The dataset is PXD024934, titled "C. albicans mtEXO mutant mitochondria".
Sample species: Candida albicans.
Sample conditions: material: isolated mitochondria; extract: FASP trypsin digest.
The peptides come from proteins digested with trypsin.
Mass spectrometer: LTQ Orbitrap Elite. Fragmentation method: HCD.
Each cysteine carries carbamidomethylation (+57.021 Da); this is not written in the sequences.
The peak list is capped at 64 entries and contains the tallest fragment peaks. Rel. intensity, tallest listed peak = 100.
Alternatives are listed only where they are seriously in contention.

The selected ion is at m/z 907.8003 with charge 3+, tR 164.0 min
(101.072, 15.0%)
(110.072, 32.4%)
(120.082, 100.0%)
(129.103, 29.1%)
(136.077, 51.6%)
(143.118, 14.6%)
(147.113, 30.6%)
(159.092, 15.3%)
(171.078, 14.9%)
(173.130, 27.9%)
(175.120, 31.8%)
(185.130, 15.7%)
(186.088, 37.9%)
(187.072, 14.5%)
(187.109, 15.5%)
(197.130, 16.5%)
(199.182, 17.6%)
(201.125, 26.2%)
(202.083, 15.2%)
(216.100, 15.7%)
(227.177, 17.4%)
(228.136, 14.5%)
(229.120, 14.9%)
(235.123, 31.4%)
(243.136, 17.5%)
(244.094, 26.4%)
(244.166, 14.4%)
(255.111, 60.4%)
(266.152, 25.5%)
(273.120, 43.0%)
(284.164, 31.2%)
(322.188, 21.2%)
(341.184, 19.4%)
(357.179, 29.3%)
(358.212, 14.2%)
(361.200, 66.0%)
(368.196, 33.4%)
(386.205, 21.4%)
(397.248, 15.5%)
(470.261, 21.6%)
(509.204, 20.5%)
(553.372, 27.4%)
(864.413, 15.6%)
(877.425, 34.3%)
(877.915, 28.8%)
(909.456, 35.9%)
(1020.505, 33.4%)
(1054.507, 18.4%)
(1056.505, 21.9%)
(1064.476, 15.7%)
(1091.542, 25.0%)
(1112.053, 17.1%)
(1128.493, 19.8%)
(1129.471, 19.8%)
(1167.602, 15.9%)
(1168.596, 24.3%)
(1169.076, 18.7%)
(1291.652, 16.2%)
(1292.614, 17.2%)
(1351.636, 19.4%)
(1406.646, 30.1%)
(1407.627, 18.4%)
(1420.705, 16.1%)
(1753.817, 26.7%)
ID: ANSIIIDQLPHINIDELTNMDWR (90%)
Modifications: none | Molecular formula: C119H189N33O38S | Monoisotopic mass: 2720.3592 Da | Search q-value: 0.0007 | Species: Candida albicans | Order not fixed by the main ion series: A1-N2, I6-L9, P10-I12, N13-D21
Identified fragments: 101.072 -> imm. Q, 110.072 -> imm. H, 159.092 -> imm. W, 175.120 -> y_1, 186.088 -> b_2, 255.111 -> b_3-H2O, 273.120 -> b_3, 357.179 -> int IDQ, 358.212 -> a_4, 361.200 -> y_2, 368.196 -> b_4-H2O, 386.205 -> b_4, 470.261 -> int IIDQ, 877.425 -> y_14^2+, 1112.053 -> y_18^2+, 1168.596 -> y_19^2+, 1406.646 -> y_11